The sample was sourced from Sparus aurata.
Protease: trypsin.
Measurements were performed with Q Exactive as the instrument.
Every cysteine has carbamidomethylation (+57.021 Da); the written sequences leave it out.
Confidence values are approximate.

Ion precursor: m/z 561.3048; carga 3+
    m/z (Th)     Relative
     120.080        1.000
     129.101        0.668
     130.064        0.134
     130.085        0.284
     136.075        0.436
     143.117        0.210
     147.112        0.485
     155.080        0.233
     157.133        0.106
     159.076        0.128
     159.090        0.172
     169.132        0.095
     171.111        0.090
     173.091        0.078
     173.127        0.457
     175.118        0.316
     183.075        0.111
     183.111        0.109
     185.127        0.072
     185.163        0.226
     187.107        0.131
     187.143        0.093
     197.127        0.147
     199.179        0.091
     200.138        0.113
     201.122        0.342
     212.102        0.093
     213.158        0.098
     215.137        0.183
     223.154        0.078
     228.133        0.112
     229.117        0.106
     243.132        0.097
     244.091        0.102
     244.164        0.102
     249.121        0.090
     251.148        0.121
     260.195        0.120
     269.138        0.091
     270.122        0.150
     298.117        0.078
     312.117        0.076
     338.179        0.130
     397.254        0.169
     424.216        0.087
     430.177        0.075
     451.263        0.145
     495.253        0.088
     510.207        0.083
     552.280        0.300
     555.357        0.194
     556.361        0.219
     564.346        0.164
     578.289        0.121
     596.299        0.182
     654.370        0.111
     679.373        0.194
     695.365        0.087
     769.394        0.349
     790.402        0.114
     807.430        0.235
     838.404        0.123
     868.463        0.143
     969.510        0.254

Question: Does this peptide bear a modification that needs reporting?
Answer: None to report.

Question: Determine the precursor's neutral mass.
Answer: The neutral mass is 1680.893 Da, from (m/z − 1.00728) × 3.

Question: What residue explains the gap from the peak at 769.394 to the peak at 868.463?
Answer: Gap 99.069: valine (V), residue mass 99.068.

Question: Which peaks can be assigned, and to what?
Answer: 147.11 -> y1, 260.20 -> y2, 397.25 -> y3, 654.37 -> y5, 769.39 -> y6, 868.46 -> y7, 969.51 -> y8, 129.10 -> y1-H2O, 130.09 -> y1-NH3, 183.08 -> b2-NH3, 312.12 -> b3-NH3, 424.22 -> b4-H2O, 495.25 -> b5-H2O, 596.30 -> b6-H2O, 695.37 -> b7-H2O, 510.21 -> int DAWH, 159.09 -> imm. W

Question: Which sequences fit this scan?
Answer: QAELATVTVDAWHIK
P(correct): 90%

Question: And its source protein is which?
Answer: Supervillin d (svild, A0A671UP99), residues 1027 to 1041.